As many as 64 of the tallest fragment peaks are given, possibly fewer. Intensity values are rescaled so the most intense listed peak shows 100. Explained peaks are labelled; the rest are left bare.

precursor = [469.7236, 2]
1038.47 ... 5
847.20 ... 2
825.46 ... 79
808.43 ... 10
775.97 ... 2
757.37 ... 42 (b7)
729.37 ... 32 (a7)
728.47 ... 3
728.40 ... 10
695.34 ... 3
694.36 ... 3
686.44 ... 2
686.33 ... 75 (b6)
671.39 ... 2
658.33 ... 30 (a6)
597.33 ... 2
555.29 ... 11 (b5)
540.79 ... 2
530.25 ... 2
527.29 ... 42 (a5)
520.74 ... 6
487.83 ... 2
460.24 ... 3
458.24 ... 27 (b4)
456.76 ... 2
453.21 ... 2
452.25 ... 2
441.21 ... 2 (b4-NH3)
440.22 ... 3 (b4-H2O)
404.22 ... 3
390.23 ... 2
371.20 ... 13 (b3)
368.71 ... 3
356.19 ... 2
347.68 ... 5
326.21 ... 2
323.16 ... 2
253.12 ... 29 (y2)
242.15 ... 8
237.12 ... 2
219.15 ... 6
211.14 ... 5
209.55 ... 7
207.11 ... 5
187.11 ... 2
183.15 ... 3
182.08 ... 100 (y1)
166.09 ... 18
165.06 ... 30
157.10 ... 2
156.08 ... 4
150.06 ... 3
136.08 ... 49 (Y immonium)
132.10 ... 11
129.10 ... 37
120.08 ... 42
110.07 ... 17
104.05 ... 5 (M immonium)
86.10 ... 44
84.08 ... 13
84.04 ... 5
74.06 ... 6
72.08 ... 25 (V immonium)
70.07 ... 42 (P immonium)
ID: RVDSPMAY
Confidence in the match: 98%
Modified residues: none
Formula: C40H63N11O13S
Calculated mass: 937.4328 Da
Share of listed intensity explained: 55%
Taxon: Homo sapiens
Observed mass: 937.433 Da
Order not fixed by the main ion series: R1-D3

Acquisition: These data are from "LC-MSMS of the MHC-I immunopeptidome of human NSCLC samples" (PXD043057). Sample origin: Homo sapiens. Conditions of this sample: material: lung tumor tissue; clinical group: non-small cell lung carcinoma; extract: MHC class I immunoprecipitation (W6/32), eluted peptides. Protease: none. Note that the instrument was orbitrap.